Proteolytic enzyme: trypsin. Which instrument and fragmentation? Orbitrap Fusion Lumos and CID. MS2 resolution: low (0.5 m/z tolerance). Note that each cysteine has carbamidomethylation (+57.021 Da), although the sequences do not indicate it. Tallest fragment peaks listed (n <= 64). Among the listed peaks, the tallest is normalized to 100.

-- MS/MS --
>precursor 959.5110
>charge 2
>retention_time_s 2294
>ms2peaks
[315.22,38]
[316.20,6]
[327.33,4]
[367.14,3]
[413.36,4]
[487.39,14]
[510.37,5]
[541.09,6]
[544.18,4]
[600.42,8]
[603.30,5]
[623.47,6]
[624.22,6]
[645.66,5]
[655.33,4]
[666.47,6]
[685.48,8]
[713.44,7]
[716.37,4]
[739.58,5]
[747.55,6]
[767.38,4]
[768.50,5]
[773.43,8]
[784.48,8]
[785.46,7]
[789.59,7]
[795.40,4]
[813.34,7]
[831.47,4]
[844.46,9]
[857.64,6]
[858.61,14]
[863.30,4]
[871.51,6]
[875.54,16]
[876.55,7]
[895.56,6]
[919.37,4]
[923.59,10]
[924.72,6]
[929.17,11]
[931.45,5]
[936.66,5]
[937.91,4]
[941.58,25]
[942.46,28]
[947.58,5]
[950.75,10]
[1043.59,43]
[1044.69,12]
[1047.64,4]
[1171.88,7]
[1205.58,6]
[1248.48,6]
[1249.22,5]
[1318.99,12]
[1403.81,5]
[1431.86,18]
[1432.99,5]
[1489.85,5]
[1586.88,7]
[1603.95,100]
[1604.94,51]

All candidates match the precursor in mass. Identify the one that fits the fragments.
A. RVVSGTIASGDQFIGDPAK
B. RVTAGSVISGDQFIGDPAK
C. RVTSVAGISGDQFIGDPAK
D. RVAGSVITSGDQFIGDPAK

Candidate A: RVVSGTIASGDQFIGDPAK. For the b and y ions, the match counts are 18 for A, 16 for B, 16 for C and 16 for D.

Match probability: 0.99
Annotated peaks: {"b16": 1603.95, "b16+i": 1604.94, "b11": 1043.59, "y3": 315.22, "b14": 1431.86, "y8": 875.54, "y8-NH3": 858.61, "y5": 487.39, "b11+i": 1044.69, "y13 or b13": 1318.99, "prec-H2O²⁺": 950.75, "y16-H2O²⁺": 773.43, "b8": 784.48, "a7": 685.48, "b12": 1171.88, "y8+i": 876.55, "b16-NH3": 1586.88, "b7": 713.44, "b9": 871.51, "y12": 1205.58, "y8-H2O": 857.64, "y7": 747.55, "b14+i": 1432.99, "a14": 1403.81, "y4-NH3": 413.36, "y10": 1047.64, "a3": 327.33}